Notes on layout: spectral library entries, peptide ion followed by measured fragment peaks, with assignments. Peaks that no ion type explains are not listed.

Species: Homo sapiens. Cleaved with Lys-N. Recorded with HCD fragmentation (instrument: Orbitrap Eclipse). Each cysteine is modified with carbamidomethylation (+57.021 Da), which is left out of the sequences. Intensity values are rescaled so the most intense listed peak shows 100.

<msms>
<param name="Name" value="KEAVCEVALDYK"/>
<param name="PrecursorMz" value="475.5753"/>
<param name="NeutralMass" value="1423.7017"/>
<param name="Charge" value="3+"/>
<peak_mz>129.10 130.09 133.04 136.08 147.11 157.13 185.13 240.14 258.15 290.08 300.15 310.18 329.18 400.26 410.24 425.20 428.25 460.19 538.29 588.28 609.32 689.33 699.32 708.40 717.32 837.42</peak_mz>
<i>52 8 29 17 26 13 10 7 9 21 28 71 6 7 7 35 43 8 32 35 100 7 9 29 73 6</i>
<ann>"y(1)-18" "y(1)-17" "imm C(cam)" "imm Y" "y(1)" "internal AL-28" "internal AL" "b(2)-18" "b(2)" "internal CE" "internal EAV" "y(2)" "b(3)" "a(4)" "b(4)-18" "y(3)" "b(4)" "internal EAVC" "y(4)" "b(5)" "y(5)" "a(6)" "b(6)-18" "y(6)" "b(6)" "y(7)"</ann>
</msms>
Match probability: 0.99

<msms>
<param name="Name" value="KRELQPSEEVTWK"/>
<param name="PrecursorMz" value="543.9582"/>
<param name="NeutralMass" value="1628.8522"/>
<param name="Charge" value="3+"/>
<peak_mz>129.10 130.09 147.11 159.09 264.17 319.68 328.20 333.19 376.72 396.24 420.24 434.24 443.18 488.24 533.31 540.77 542.25 549.28 627.40 638.36 643.30 655.39 662.35 791.39 878.42 957.46 975.48</peak_mz>
<i>61 21 28 40 11 44 11 33 14 16 12 39 16 59 22 10 11 19 18 17 13 100 33 45 59 14 91</i>
<ann>"y(1)-18" "y(1)-17" "y(1)" "imm W" "b(4)^2" "b(5)-17^2" "b(5)^2" "y(2)" "b(6)^2" "b(3)-18" "b(7)^2" "y(3)" "internal PSEE" "y(8)^2" "y(4)" "b(9)-17^2" "internal PSEEV" "b(9)^2" "a(5)" "b(5)-17" "internal PSEEVT" "b(5)" "y(5)" "y(6)" "y(7)" "y(8)-18" "y(8)"</ann>
</msms>
Match probability: 0.99

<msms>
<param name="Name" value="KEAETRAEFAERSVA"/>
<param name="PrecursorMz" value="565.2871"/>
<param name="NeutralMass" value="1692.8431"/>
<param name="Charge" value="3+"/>
<peak_mz>240.13 559.61 618.82 632.34 683.34 683.84 718.85 774.38 779.42 783.38 979.48</peak_mz>
<i>7 31 23 6 9 9 64 15 7 100 6</i>
<ann>"b(2)-18" "prec-17^3" "y(11)^2" "y(6)" "y(12)^2" "y(12)^2 13C" "y(13)^2" "y(14)-18^2" "y(7)" "y(14)^2" "y(9)"</ann>
</msms>
Match probability: 0.99

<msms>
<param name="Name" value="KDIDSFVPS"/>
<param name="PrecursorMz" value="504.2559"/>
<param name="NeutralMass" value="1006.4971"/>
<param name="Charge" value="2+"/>
<peak_mz>120.08 203.10 227.10 244.13 357.21 472.24 559.27 678.35 688.33 706.34 777.41 787.40 805.41</peak_mz>
<i>14 100 3 12 3 7 4 5 6 17 8 2 15</i>
<ann>"imm F" "y(2)" "b(2)-17" "b(2)" "b(3)" "b(4)" "b(5)" "a(6)" "b(6)-18" "b(6)" "a(7)" "b(7)-18" "b(7)"</ann>
</msms>
Match probability: 0.99

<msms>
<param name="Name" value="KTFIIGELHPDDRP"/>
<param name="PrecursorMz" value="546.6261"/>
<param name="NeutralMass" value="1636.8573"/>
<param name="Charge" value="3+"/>
<peak_mz>120.08 221.13 233.17 249.12 261.16 272.17 368.67 387.20 502.22 518.25 540.95 574.78 599.27 631.33 704.87 736.34 755.39 789.45 849.42 902.54 1035.49 1148.57</peak_mz>
<i>40 14 10 32 10 20 15 26 12 10 14 34 100 12 16 22 17 15 20 11 47 30</i>
<ann>"imm F" "internal TF-28" "internal FI-28" "internal TF" "internal FI" "y(2)" "y(6)^2" "y(3)" "y(4)" "y(9)^2" "prec-17^3" "y(10)^2" "y(5)" "y(11)^2" "y(12)^2" "y(6)" "y(13)^2" "b(7)" "y(7)" "b(8)" "y(9)" "y(10)"</ann>
</msms>
Match probability: 0.99